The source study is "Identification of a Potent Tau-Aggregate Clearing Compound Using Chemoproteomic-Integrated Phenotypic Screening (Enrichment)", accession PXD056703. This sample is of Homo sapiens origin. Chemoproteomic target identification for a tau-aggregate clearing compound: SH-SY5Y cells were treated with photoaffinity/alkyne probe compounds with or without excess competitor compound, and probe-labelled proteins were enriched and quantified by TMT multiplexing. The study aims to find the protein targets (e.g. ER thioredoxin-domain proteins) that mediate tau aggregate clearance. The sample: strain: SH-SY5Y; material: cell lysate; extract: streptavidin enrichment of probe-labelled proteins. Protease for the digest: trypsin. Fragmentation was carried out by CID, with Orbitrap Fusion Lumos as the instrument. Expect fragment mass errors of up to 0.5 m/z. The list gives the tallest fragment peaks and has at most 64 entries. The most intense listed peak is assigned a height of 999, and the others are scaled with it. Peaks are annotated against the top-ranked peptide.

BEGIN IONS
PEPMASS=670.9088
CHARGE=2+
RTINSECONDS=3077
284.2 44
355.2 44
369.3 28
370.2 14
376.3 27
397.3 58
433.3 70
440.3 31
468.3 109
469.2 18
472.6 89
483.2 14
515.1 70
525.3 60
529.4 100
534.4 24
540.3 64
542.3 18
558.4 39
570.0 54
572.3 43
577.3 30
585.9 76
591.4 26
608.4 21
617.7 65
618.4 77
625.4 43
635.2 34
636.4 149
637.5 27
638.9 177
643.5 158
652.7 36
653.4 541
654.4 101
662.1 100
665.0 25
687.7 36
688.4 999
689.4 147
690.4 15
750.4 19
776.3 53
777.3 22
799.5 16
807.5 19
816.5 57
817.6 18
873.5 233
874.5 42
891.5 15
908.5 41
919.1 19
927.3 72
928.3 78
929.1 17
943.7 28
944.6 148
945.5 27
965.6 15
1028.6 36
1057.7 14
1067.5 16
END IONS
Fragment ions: y1 = 376.3, y2 = 433.3, y3 = 534.4, y4 = 591.4, y5 = 688.4, y6 = 816.5, y7 = 873.5, y8 = 944.6, y8(2+) = 472.6, y9(2+) = 529.4, y10(2+) = 585.9, b3 = 284.2, b4 = 397.3, b5 = 468.3, b6 = 525.3, b7 = 653.4, b8 = 750.4, b9 = 807.5, b10 = 908.5, b11 = 965.6, b7-17 = 636.4, a4 = 369.3, a5 = 440.3, a7 = 625.4, prec-18(2+) = 662.1, b5 iso1 = 469.2, b7-17 iso1 = 637.5, b7 iso1 = 654.4, y5 iso1 = 689.4, y6 iso1 = 817.6, y7 iso1 = 874.5, y8 iso1 = 945.5
Likeliest peptide: AVLIAGQPGTGK[+229.1629]
Posterior probability: 0.99
Theoretical neutral mass: 1339.8026 Da | Precursor mass error: +0.3 ppm | Matched intensity: 71% | Backbone bonds with an ion: 10 of 11 | From protein: RuvB-like 2 (RUVBL2, Q9Y230) | Position in protein: 72-83 | Measured neutral mass: 1339.803 Da | Stretches of unproven order: A1-V2